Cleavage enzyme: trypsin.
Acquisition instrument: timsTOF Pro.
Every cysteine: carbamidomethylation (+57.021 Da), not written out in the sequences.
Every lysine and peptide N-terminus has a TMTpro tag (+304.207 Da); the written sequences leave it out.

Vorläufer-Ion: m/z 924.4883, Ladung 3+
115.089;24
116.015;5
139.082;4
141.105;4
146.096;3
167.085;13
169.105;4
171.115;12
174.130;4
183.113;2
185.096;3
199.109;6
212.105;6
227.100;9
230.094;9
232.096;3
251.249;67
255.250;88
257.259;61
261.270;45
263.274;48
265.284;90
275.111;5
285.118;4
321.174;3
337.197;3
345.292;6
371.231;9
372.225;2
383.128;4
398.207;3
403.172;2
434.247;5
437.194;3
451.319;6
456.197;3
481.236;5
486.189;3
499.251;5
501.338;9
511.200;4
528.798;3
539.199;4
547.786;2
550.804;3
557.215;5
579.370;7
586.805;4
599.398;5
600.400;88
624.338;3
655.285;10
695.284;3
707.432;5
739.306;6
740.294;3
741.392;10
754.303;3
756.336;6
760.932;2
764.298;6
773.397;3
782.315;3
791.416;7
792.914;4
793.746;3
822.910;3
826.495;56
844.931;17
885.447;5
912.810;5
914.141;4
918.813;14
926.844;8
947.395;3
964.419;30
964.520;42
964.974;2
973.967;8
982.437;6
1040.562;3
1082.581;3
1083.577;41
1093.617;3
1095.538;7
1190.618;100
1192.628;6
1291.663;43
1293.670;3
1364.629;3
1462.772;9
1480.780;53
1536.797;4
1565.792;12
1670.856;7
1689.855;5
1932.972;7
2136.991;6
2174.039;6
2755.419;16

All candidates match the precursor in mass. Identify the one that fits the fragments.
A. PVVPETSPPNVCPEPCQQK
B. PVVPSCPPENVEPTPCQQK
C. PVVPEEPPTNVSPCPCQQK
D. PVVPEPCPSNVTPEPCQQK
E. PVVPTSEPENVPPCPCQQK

D (PVVPEPCPSNVTPEPCQQK). Matched b and y ion counts: 8 for A, 8 for B, 7 for C, 12 for D and 6 for E.

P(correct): 90%
Peak assignments:
y_1: 451.319
y_2: 579.370
y_3: 707.432
y_5: 964.520
y_7: 1190.618
y_8: 1291.663
y_12++: 844.931
b_2: 501.338
b_3: 600.400
b_5: 826.495
b_7: 1083.577
b_11: 1480.780
y_7-H2O++: 586.805
y_12-H2O: 1670.856
y_14-NH3++: 964.974
b_11-H2O: 1462.772
parent-NH3+++: 918.813
internal-PSNVT: 499.251
internal-PCPSNV: 655.285